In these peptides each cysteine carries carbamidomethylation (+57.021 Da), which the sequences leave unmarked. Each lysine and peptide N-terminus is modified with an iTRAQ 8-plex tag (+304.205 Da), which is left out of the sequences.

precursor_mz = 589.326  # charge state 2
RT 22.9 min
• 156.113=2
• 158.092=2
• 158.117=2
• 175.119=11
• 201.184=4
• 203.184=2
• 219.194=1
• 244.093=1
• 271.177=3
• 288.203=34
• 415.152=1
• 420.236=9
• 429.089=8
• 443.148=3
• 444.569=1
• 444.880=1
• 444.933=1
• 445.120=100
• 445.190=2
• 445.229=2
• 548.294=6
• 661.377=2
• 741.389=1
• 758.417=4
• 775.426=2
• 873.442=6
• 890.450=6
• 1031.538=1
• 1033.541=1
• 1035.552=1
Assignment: DQINDIR (secure, 99%)
Molecular formula: C42[13C]7H84N15[15N]O17 | Theoretical neutral mass: 1176.6406 Da | Matched intensity: 36% | Bonds covered: 6 of 6 | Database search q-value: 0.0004 | Neutral mass: 1176.637 Da | Order taken from the database: none
Peaks accounted for:
• 156.113=2 ?
• 158.092=2 y1-NH3
• 158.117=2 ?
• 175.119=11 y1
• 201.184=4 ?
• 203.184=2 ?
• 219.194=1 ?
• 244.093=1 ?
• 271.177=3 y2-NH3
• 288.203=34 y2
• 415.152=1 ?
• 420.236=9 b1
• 429.089=8 ?
• 443.148=3 ?
• 444.569=1 ?
• 444.880=1 ?
• 444.933=1 ?
• 445.120=100 ?
• 445.190=2 ?
• 445.229=2 ?
• 548.294=6 b2
• 661.377=2 b3
• 741.389=1 y6-NH3
• 758.417=4 y6
• 775.426=2 b4
• 873.442=6 ?
• 890.450=6 b5
• 1031.538=1 ?
• 1033.541=1 ?
• 1035.552=1 ?

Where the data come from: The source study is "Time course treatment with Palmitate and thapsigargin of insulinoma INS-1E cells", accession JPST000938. The sample comes from Rattus rattus. Conditions of this sample: material: INS-1E insulinoma cells; strain: INS-1E. The sample was digested using trypsin. Instrument = LTQ Orbitrap Velos; fragmentation = HCD.